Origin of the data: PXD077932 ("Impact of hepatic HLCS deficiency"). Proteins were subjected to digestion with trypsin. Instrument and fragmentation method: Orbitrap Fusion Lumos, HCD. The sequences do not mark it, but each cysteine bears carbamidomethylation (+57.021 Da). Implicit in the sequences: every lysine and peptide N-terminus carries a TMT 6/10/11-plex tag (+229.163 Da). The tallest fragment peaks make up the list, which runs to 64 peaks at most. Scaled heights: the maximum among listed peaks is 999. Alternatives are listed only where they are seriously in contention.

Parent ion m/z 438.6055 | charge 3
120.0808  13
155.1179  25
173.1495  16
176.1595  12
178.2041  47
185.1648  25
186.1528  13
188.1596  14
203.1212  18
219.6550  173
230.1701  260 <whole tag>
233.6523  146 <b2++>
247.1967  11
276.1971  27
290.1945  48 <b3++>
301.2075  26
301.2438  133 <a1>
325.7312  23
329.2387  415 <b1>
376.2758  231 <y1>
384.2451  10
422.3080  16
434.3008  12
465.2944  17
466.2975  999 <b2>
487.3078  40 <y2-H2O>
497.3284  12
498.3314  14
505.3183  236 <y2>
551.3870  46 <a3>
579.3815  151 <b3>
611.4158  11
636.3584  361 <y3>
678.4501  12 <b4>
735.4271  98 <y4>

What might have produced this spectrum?
- VHLVMEK | 99%

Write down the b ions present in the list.
b1, b2, b3 and b4.

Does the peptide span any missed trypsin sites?
The peptide contains none.

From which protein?
Phytanoyl-CoA dioxygenase, peroxisomal (Phyh, O35386), residues 246 to 252.

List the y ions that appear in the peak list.
y1, y2, y3 and y4.